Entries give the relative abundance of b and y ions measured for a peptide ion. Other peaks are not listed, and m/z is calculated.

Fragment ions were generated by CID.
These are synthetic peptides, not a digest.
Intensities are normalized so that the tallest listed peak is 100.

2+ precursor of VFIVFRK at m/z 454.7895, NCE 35
mz 147.113 abund 2 y1 / mz 247.144 abund 44 b2 / mz 303.214 abund 3 y2 / mz 331.721 abund 34 y5^2 / mz 360.228 abund 19 b3 / mz 381.737 abund 1 b6^2 / mz 405.255 abund 40 y6^2 / mz 450.282 abund 12 y3 /
mz 549.351 abund 57 y4 / mz 662.435 abund 100 y5 / mz 762.466 abund 7 b6 / mz 809.503 abund 5 y6

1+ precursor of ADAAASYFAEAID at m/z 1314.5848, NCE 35
mz 650.278 abund 2 b7 / mz 665.314 abund 2 y6 / mz 797.346 abund 7 b8 / mz 828.377 abund 2 y7 / mz 868.384 abund 8 b9 / mz 997.426 abund 30 b10 / mz 1068.463 abund 76 b11 / mz 1128.521 abund 2 y11 /
mz 1181.547 abund 100 b12

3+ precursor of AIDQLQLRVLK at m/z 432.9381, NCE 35
mz 185.128 abund 8 b2 / mz 378.758 abund 1 y6^2 / mz 499.329 abund 7 y8^2 / mz 556.843 abund 100 y9^2 / mz 613.385 abund 4 y10^2

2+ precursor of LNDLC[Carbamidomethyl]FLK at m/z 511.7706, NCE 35
mz 147.113 abund 2 y1 / mz 228.134 abund 21 b2 / mz 260.197 abund 5 y2 / mz 343.161 abund 18 b3 / mz 407.265 abund 12 y3 / mz 455.229 abund 4 y7^2 / mz 456.245 abund 6 b4 / mz 567.296 abund 43 y4 /
mz 616.276 abund 3 b5 / mz 680.380 abund 23 y5 / mz 763.344 abund 3 b6 / mz 795.407 abund 100 y6 / mz 876.428 abund 8 b7 / mz 909.450 abund 24 y7

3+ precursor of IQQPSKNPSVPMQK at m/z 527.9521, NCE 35
mz 242.150 abund 32 b2 / mz 252.136 abund 5 y4^2 / mz 341.698 abund 2 b6^2 / mz 370.208 abund 24 b3 / mz 393.713 abund 25 y7^2 / mz 398.719 abund 5 b7^2 / mz 447.246 abund 5 b8^2 / mz 450.734 abund 8 y8^2 /
mz 467.261 abund 1 b4 / mz 490.762 abund 21 b9^2 / mz 503.265 abund 46 y4 / mz 514.781 abund 5 y9^2 / mz 540.296 abund 8 b10^2 / mz 554.293 abund 1 b5 / mz 558.298 abund 2 y10^2 / mz 602.333 abund 14 y5 /
mz 606.824 abund 78 y11^2 / mz 654.342 abund 4 b12^2 / mz 670.853 abund 100 y12^2 / mz 682.388 abund 7 b6 / mz 689.365 abund 7 y6 / mz 718.372 abund 5 b13^2 / mz 734.882 abund 2 y13^2 / mz 786.418 abund 12 y7 /
mz 796.431 abund 8 b7 / mz 900.461 abund 1 y8 / mz 1079.584 abund 2 b10

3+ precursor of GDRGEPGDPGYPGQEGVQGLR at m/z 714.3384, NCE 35
mz 345.224 abund 3 y3 / mz 392.665 abund 2 b8^2 / mz 441.191 abund 3 b9^2 / mz 443.741 abund 2 y8^2 / mz 469.702 abund 2 b10^2 / mz 473.283 abund 4 y4 / mz 515.221 abund 6 b5 / mz 520.778 abund 100 y10^2 /
mz 551.233 abund 57 b11^2 / mz 572.352 abund 6 y5 / mz 599.760 abund 4 b12^2 / mz 602.309 abund 5 y11^2 / mz 612.274 abund 1 b6 / mz 628.271 abund 3 b13^2 / mz 629.373 abund 12 y6 / mz 630.820 abund 3 y12^2 /
mz 669.295 abund 6 b7 / mz 679.347 abund 50 y13^2 / mz 692.300 abund 19 b14^2 / mz 736.860 abund 4 y14^2 / mz 756.821 abund 10 b15^2 / mz 758.416 abund 5 y7 / mz 784.322 abund 25 b8 / mz 785.332 abund 66 b16^2 /
mz 813.897 abund 11 y16^2 / mz 834.866 abund 4 b17^2 / mz 878.418 abund 2 y17^2 / mz 881.375 abund 4 b9 / mz 886.474 abund 2 y8 / mz 898.895 abund 8 b18^2 / mz 927.406 abund 3 b19^2 / mz 938.396 abund 5 b10 /
mz 943.496 abund 5 y9 / mz 983.948 abund 7 b20^2 / mz 984.980 abund 1 y19^2 / mz 1040.548 abund 46 y10 / mz 1042.493 abund 2 y20^2 / mz 1101.460 abund 40 b11

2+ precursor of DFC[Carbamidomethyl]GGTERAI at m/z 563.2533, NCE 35
mz 203.139 abund 5 y2 / mz 263.103 abund 12 b2 / mz 359.240 abund 12 y3 / mz 423.133 abund 62 b3 / mz 432.206 abund 100 y8^2 / mz 462.187 abund 11 b8^2 / mz 480.155 abund 12 b4 / mz 488.283 abund 14 y4 /
mz 497.706 abund 64 b9^2 / mz 505.740 abund 9 y9^2 / mz 537.176 abund 8 b5 / mz 589.330 abund 12 y5 / mz 638.224 abund 6 b6 / mz 646.352 abund 22 y6 / mz 703.373 abund 92 y7 / mz 767.266 abund 4 b7 /
mz 863.404 abund 42 y8 / mz 923.368 abund 19 b8 / mz 994.405 abund 20 b9

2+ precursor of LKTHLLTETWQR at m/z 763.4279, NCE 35
mz 242.186 abund 4 b2 / mz 303.178 abund 2 y2 / mz 343.234 abund 4 b3 / mz 480.293 abund 9 b4 / mz 489.257 abund 8 y3 / mz 590.305 abund 27 y4 / mz 592.315 abund 25 y9^2 / mz 593.377 abund 25 b5 /
mz 612.343 abund 3 b10^2 / mz 642.838 abund 46 y10^2 / mz 676.372 abund 2 b11^2 / mz 706.461 abund 34 b6 / mz 719.347 abund 24 y5 / mz 807.509 abund 9 b7 / mz 820.395 abund 69 y6 / mz 933.479 abund 100 y7 /
mz 936.551 abund 14 b8 / mz 1037.599 abund 5 b9 / mz 1046.563 abund 54 y8 / mz 1183.622 abund 29 y9 / mz 1223.678 abund 3 b10 / mz 1284.670 abund 24 y10 / mz 1351.737 abund 5 b11